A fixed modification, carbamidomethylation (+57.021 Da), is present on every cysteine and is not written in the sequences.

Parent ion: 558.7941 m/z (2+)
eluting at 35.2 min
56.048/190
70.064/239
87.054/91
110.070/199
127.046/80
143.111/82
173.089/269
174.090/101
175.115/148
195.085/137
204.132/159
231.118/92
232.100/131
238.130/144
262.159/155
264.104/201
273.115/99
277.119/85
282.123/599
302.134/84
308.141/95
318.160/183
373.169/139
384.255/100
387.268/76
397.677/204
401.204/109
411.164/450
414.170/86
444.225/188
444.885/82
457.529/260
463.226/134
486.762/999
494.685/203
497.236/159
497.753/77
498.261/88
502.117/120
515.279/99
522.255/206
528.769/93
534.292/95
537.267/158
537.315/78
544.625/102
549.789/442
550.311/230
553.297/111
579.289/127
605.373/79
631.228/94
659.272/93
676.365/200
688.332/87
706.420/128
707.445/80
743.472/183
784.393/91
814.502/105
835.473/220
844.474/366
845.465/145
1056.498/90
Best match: SGHETFALVR
Assignment confidence: 99%
Mods: none | Formula: C49H77N15O15 | Monoisotopic mass: 1115.5724 Da | Share of listed intensity explained: 35% | Bonds covered: 8 of 9 | Neutral mass: 1115.574 Da | Residues the ladder does not order: L8-V9
Interpreted peaks:
m/z 486.762: y8++
m/z 282.123: b3
m/z 411.164: b4
m/z 549.789: prec-H2O++
m/z 835.473: y7
m/z 264.104: b3-H2O
m/z 110.070: imm H
m/z 175.115: y1
m/z 706.420: y6
m/z 515.279: y9++
m/z 659.272: b6
m/z 605.373: y5
m/z 387.268: y3

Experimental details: Organism of origin: Morus alba. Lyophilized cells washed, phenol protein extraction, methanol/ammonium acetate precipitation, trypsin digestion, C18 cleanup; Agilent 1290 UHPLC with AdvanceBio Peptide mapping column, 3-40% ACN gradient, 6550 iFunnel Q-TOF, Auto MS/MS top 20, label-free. Conditions of this sample: material: suspension culture cells; extract: total protein, phenol extraction, tryptic digest. Proteolytic enzyme: trypsin. These are CID spectra acquired on 6550 iFunnel Q-TOF LC/MS.